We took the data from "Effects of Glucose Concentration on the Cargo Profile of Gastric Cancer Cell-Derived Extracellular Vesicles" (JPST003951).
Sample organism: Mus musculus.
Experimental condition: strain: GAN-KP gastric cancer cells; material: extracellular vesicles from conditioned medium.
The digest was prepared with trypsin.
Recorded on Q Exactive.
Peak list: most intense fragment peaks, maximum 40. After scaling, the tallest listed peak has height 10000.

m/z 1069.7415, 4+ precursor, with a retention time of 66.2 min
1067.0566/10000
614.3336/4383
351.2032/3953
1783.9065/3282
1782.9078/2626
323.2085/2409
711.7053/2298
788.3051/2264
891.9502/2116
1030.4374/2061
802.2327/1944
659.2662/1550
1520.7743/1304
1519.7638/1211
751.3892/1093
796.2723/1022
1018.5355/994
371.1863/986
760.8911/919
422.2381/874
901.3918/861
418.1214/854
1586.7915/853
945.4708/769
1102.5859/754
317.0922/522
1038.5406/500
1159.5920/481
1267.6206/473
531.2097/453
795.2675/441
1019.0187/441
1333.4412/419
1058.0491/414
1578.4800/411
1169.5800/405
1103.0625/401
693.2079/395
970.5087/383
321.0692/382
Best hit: C(cam)SSC(cam)C(cam)FPC(cam)C(cam)LQEIEIQAPPGVPVGYVTQTWHPC(cam)LPK (confidence 0.90)
Modified residues: carbamidomethylation on C1, carbamidomethylation on C4, carbamidomethylation on C5, carbamidomethylation on C8, carbamidomethylation on C9 and carbamidomethylation on C33
Calculated monoisotopic mass: 4274.9178 Da
Precursor mass error: +4.5 ppm
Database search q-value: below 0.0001
Protein: Phospholipid scramblase 1 (Plscr1, Q9JJ00)
Residues: 190-225
Protein's organism: Mus musculus
Peak assignments: 317.0922 b3-18, 321.0692 internal C(cam)C(cam), 351.2032 internal PPGV, 418.1214 internal PC(cam)C(cam), 531.2097 internal PC(cam)C(cam)L, 614.3336 y5, 659.2662 internal PC(cam)C(cam)LQ, 711.7053 y19(3+), 751.3892 y6, 788.3051 internal PC(cam)C(cam)LQE, 802.2327 b6, 891.9502 y15(2+), 1018.5355 y18(2+), 1058.0491 y19-18(2+), 1067.0566 y19(2+), 1102.5859 y20(2+), 1267.6206 y10, 1520.7743 y27-17(2+), 1586.7915 y13, 1782.9078 y15, 1783.9065 y15+i